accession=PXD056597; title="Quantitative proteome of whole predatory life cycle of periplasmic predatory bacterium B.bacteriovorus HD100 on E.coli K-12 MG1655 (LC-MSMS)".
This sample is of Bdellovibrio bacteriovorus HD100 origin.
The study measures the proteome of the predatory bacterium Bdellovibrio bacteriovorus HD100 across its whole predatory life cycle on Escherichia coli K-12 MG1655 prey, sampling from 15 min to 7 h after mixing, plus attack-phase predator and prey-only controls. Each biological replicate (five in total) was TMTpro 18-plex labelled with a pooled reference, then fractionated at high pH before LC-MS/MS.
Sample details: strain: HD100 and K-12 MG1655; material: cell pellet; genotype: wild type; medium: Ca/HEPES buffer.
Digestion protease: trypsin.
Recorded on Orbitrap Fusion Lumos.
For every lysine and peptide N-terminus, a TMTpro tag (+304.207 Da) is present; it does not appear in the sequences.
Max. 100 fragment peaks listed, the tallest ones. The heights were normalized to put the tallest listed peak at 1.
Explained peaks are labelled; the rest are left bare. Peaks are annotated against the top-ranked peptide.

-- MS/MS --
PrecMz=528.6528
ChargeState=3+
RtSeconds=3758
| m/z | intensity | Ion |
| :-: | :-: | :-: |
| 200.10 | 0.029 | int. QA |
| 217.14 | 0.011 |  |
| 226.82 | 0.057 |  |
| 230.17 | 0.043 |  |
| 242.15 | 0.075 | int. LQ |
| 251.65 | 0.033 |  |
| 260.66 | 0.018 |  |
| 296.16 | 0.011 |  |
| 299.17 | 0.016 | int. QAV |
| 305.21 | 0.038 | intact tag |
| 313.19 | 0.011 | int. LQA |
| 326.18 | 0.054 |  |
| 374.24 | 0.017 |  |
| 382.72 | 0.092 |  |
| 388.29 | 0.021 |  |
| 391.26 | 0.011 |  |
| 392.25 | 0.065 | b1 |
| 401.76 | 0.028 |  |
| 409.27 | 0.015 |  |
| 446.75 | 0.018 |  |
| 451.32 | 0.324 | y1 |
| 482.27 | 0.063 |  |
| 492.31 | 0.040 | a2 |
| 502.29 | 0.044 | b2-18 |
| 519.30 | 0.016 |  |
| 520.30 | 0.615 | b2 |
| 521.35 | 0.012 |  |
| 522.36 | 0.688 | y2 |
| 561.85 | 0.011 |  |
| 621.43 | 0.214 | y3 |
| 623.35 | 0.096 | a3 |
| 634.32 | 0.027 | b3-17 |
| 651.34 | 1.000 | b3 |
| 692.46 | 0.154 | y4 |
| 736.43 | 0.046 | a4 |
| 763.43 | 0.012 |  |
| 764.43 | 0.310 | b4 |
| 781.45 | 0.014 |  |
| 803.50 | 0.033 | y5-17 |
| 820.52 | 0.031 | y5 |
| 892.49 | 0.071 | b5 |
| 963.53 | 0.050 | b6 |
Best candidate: SQMLQAVAK
Confidence in the match: confident, 99%
Molecular formula: C57[13C]14H124N14[15N]4O19S
Calculated monoisotopic mass: 1582.9362 Da
Precursor mass error: +0.2 ppm
Share of listed intensity explained: 88%
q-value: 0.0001
Taxon: Bdellovibrio bacteriovorus
Order taken from the database: none